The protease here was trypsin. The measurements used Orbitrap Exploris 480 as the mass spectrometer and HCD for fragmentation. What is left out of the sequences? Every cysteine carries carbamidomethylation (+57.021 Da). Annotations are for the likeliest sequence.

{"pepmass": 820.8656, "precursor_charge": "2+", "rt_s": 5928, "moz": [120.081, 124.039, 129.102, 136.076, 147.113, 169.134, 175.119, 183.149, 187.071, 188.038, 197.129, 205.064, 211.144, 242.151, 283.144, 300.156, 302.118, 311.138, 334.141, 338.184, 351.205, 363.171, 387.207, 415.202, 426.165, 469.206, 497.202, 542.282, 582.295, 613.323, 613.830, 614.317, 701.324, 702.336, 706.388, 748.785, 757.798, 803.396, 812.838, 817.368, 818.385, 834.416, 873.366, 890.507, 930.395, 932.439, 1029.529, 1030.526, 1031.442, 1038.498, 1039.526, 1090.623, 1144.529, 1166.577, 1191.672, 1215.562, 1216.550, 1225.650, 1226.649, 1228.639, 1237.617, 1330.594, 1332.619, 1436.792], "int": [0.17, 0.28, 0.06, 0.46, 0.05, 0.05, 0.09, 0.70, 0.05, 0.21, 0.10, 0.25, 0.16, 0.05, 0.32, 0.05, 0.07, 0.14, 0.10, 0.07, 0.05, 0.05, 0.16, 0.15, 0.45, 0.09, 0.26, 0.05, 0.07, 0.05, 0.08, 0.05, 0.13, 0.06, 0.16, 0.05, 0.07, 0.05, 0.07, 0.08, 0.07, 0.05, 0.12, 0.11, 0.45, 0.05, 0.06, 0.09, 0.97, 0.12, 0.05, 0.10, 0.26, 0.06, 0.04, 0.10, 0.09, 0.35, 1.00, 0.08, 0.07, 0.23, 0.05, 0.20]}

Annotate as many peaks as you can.
175.119 y1 +R, 338.184 y2 +Y, 701.324 y5 +SFE, 873.366 y7 +GD, 930.395 y8 +G, 1031.442 y9 +T, 1144.529 y10 +I, 1215.562 y11 +A, 1330.594 y12 +D, 311.138 b2 +YF, 426.165 b3 +D, 497.202 b4 +A, 283.144 a2, 469.206 a4, 187.071 DA internal, 300.156 DAI internal, 334.141 FDA internal, 120.081 F immonium, 136.076 Y immonium

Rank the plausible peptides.
YFDAITGGDSFEYR
Confidence: confident, 99%
Next best: none
Probably mixed in: GM[Oxidation]PIPVVITYYQDK, 2+, precursor 820.42. Ions: 147.113 y1, 205.064 b2, 302.118 b3, 415.202 b4, 817.368 y6, 1029.529 y8, 1225.650 y10